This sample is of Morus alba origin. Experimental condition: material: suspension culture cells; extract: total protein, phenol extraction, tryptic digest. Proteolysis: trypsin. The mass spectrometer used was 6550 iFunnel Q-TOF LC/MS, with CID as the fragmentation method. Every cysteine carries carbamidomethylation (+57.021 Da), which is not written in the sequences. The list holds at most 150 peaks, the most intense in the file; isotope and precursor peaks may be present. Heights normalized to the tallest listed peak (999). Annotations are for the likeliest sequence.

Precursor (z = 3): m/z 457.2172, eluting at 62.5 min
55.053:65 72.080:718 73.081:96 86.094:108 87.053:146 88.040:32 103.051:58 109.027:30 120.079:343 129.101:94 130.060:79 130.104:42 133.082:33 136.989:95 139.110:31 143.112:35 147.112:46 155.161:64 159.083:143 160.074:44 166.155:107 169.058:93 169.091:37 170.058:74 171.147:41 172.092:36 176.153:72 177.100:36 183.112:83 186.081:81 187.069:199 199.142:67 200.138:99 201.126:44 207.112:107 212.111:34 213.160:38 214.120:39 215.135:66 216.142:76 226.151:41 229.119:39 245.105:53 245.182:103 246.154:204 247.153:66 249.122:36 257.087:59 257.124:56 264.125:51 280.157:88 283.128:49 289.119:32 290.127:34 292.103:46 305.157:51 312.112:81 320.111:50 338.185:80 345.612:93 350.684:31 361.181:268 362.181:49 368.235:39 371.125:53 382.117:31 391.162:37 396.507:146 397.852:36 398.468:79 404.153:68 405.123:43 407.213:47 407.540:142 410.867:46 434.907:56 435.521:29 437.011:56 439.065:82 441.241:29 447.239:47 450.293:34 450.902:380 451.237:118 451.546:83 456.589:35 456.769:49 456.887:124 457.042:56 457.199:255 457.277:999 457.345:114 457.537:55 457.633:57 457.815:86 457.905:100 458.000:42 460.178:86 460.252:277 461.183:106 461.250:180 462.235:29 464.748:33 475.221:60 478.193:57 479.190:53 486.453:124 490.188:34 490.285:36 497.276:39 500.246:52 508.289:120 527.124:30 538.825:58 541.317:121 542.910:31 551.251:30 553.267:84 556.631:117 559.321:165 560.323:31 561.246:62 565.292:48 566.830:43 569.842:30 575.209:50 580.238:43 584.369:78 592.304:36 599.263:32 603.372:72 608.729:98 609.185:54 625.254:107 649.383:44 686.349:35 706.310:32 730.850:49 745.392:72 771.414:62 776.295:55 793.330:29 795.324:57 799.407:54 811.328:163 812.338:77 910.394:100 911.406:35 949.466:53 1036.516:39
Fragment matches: 246.154: y2+ +AR | 361.181: y3+ +D | 460.252: y4+ +V | 559.321: y5+ +V | 745.392: y7+ +GE | 949.466: y9+ +GF | 1036.516: y10+ +S | 187.069: b2+ +DA | 478.193: b5+ +FSG | 625.254: b6+ +F | 811.328: b8+ +GE | 910.394: b9+ +V | 172.092: y3-H2O++ | 541.317: y5-H2O+ | 169.058: b2-H2O+ | 460.178: b5-H2O+ | 793.330: b8-H2O+ | 88.040: a1+ | 451.546: prec-NH3+++ | 391.162: internal GFGE | 72.080: imm V | 120.079: imm F | 362.181: y3+ isotope | 560.323: y5+ isotope | 812.338: b8+ isotope | 911.406: b9+ isotope
Candidate sequences:
#1 DAFSGFGEVVDAR (99%)
Elemental formula: C60H88N16O21 | Calculated monoisotopic mass: 1368.6310 Da | Precursor error: -0.9 ppm | Explained intensity: 27% | Bond coverage: 9 of 12 | Residues whose order the peaks leave open: D1-A2, G7-E8, A12-R13